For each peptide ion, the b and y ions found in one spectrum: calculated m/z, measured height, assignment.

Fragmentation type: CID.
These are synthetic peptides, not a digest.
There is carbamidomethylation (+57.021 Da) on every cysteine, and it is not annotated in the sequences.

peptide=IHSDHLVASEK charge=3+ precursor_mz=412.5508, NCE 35
126.079 1 b2++
147.113 4 y1
169.595 1 b3++
182.097 1 y3++
227.108 1 b4++
251.150 25 b2
267.150 1 y5++
276.155 1 y2
295.638 19 b5++
323.692 9 y6++
338.182 12 b3
352.180 34 b6++
363.187 6 y3
392.222 7 y7++
401.714 22 b7++
434.225 31 y4
437.233 6 b8++
449.735 3 y8++
453.209 3 b4
480.749 5 b9++
493.251 100 y9++
533.293 43 y5
545.270 5 b10++
561.781 19 y10++
590.268 27 b5
646.377 10 y6
703.352 3 b6
783.436 1 y7
802.421 1 b7
873.458 1 b8
898.463 1 y8
960.490 1 b9
985.495 1 y9

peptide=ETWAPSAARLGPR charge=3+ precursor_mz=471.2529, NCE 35
165.100 1 y3++
175.119 1 y1
231.098 1 b2
272.172 1 y2
299.693 1 y5++
329.193 1 y3
335.211 1 y6++
370.730 1 y7++
414.246 2 y8++
417.177 1 b3
442.277 6 y4
462.772 100 y9++
488.214 1 b4
498.291 11 y10++
542.283 1 b10++
570.793 1 b11++
585.267 1 b5
591.331 10 y11++
598.378 1 y5
641.854 1 y12++
672.299 1 b6
740.453 1 y7
743.336 1 b7
814.373 1 b8
827.485 1 y8
924.537 1 y9

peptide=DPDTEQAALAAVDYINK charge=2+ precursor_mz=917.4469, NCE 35
261.156 2 y2
328.114 3 b3
374.240 6 y3
429.162 5 b4
447.240 1 y8++
503.782 1 y9++
537.303 21 y4
539.301 1 y10++
558.204 10 b5
652.330 53 y5
686.263 18 b6
703.370 1 y13++
751.398 46 y6
757.300 42 b7
811.407 5 y15++
822.436 91 y7
828.337 47 b8
859.933 5 y16++
893.473 100 y8
941.421 56 b9
1006.557 66 y9
1012.458 60 b10
1077.594 69 y10
1083.495 37 b11
1148.631 41 y11
1182.564 35 b12
1276.690 26 y12
1297.591 7 b13
1405.732 14 y13
1460.654 9 b14
1506.780 6 y14
1573.738 10 b15
1621.807 1 y15
1687.781 3 b16

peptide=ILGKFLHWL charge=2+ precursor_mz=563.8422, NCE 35
227.175 13 b2
280.184 5 b5++
284.197 13 b3
318.181 18 y2
358.200 2 y5++
405.255 10 b7++
412.292 6 b4
450.758 42 y7++
455.240 14 y3
498.295 100 b8++
507.300 48 y8++
559.360 1 b5
568.324 1 y4
672.444 8 b6
715.393 14 y5
809.503 37 b7
843.488 4 y6
900.509 42 y7
995.583 10 b8
1013.593 5 y8

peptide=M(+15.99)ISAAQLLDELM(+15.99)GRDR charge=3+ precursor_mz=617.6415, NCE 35
175.119 1 y1
252.138 1 y4++
261.127 9 b2
290.146 1 y2
325.656 1 y5++
348.159 3 b3
382.198 1 y6++
419.196 1 b4
446.247 1 y3
446.719 2 y7++
490.233 1 b5
503.268 2 y4
504.232 4 y8++
560.774 8 y9++
681.346 8 y11++
716.864 20 y12++
731.376 1 b7
752.383 26 y13++
795.899 100 y14++
838.903 3 b15++
844.460 1 b8
852.441 7 y15++
892.431 1 y7
959.487 1 b9
1007.457 1 y8
1088.529 1 b10
1201.613 1 b11
1348.649 1 b12

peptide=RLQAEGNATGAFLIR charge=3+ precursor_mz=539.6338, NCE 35
175.119 8 y1
201.147 2 y3++
235.148 1 b4++
270.192 1 b2
274.681 2 y4++
288.203 28 y2
310.200 2 y5++
328.180 1 b6++
338.711 4 y6++
385.201 6 b7++
389.235 36 y7++
398.251 6 b3
401.287 22 y3
420.720 83 b8++
424.753 9 y8++
469.288 4 b4
471.244 100 b9++
481.775 9 y9++
499.754 11 b10++
510.285 7 y10++
535.273 3 b11++
548.355 42 y4
574.807 1 y11++
598.331 7 b5
608.807 35 b12++
610.325 4 y12++
619.393 19 y5
655.352 3 b6
665.349 30 b13++
674.354 1 y13++
676.414 77 y6
721.891 30 b14++
769.395 11 b7
777.462 39 y7
840.432 18 b8
848.499 4 y8
941.480 3 b9
962.542 1 y9
998.501 1 b10
1019.563 1 y10
1069.538 1 b11
1216.607 1 b12

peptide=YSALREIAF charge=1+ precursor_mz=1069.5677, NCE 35
322.140 2 b3
350.207 1 y3
435.224 5 b4
479.250 1 y4
591.325 55 b5
635.351 12 y5
720.367 45 b6
748.435 15 y6
819.472 17 y7
833.452 28 b7
904.489 100 b8
906.504 7 y8

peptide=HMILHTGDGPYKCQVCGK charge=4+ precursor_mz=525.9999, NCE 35
204.134 2 y2
211.449 3 b5+++
232.120 1 y4++
245.132 7 b6+++
248.141 1 b4++
269.107 28 b2
296.150 2 y5++
302.481 14 b8+++
316.671 35 b5++
321.489 3 b9+++
348.165 4 y8+++
364.165 20 y3
367.194 44 b6++
376.165 75 y6++
380.516 6 y9+++
382.191 10 b3
395.705 13 b7++
408.194 12 b11+++
440.212 42 y7++
453.219 24 b8++
456.873 4 y12+++
463.233 32 y4
490.555 39 y13+++
495.275 43 b4
504.236 43 b13+++
521.744 1 y8++
530.256 21 b10++
536.242 13 y14+++
546.922 9 b14+++
570.270 10 y9++
573.936 35 y15+++
579.945 14 b15+++
591.292 25 y5
598.781 71 y10++
611.631 42 y16+++
611.787 42 b11++
632.334 21 b5
633.288 9 b16+++
652.296 28 b17+++
655.311 14 y17+++
675.835 25 b12++
684.805 54 y12++
733.381 7 b6
735.329 100 y13++
751.323 75 y6
790.403 7 b7
803.859 6 y14++
869.414 4 b15++
879.418 7 y7
905.430 5 b8
916.943 1 y16++
962.451 1 b9
1042.481 1 y8
1368.604 1 y12

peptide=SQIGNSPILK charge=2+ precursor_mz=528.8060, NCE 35
216.098 60 b2
260.197 3 y2
279.186 1 y5++
329.182 22 b3
364.719 1 y7++
373.281 1 y3
386.203 3 b4
421.261 4 y8++
470.334 11 y4
485.290 2 y9++
500.246 4 b5
557.366 9 y5
587.278 4 b6
671.409 11 y6
684.331 1 b7
728.430 89 y7
797.415 2 b8
841.514 100 y8
910.499 8 b9